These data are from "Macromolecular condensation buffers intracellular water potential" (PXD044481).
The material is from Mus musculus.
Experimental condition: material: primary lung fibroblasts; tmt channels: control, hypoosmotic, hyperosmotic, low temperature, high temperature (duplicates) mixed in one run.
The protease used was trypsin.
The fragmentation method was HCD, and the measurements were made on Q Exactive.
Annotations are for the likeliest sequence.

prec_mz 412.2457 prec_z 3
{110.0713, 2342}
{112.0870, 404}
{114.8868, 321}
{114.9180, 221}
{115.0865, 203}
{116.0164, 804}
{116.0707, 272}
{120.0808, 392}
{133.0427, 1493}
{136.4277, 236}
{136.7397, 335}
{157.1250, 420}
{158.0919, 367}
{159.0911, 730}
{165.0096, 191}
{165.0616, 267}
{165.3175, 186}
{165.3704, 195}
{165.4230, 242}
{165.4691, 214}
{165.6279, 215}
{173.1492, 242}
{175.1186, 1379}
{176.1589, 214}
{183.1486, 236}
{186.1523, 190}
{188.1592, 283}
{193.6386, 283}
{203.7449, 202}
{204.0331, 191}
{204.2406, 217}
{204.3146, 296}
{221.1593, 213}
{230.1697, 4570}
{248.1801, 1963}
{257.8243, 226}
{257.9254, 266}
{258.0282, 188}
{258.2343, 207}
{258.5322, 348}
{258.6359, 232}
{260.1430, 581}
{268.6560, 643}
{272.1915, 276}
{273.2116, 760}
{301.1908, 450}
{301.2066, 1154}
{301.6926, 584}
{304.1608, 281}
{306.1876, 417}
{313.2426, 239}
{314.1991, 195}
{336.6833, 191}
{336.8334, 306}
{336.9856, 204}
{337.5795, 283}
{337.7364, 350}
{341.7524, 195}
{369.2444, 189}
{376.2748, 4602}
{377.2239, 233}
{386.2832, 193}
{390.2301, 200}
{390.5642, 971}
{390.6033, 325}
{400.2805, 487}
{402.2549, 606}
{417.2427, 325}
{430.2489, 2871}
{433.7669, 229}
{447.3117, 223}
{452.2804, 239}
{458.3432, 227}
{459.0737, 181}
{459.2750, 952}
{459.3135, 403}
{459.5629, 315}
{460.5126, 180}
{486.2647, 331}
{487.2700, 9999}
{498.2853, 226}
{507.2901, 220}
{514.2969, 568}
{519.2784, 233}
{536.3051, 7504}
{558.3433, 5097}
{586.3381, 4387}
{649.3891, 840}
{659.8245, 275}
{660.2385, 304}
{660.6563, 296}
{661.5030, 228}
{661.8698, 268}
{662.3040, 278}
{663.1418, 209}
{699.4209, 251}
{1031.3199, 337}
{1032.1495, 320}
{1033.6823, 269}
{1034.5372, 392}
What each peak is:
mz,ion
376.2748,y(1) +K[+229.1629]
536.3051,y(2) +C[+57.0215]
268.6560,y(2)(2+)
649.3891,y(3) +I
301.2066,b(1) +[+229.1629]-A
430.2489,b(2) +E
487.2700,b(3) +G
586.3381,b(4) +V
699.4209,b(5) +I
519.2784,y(2)-NH3
260.1430,y(2)-NH3(2+)
273.2116,a(1)
402.2549,a(2)
459.2750,a(3)
558.3433,a(4)
133.0427,imm(C(cam))
230.1697,tag ion
Match: [+229.1629]-AEGVIC[+57.0215]K[+229.1629] (confidence 95%)
Modified residues: a TMT 6/10/11-plex tag on the N-terminus, carbamidomethylation on C6 and a TMT 6/10/11-plex tag on K7
Elemental formula: C48[13C]8H97N11[15N]2O15S
Bonds covered: 6 of 6
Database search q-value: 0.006
Taxon: Mus musculus
Precursor neutral mass: 1233.715 Da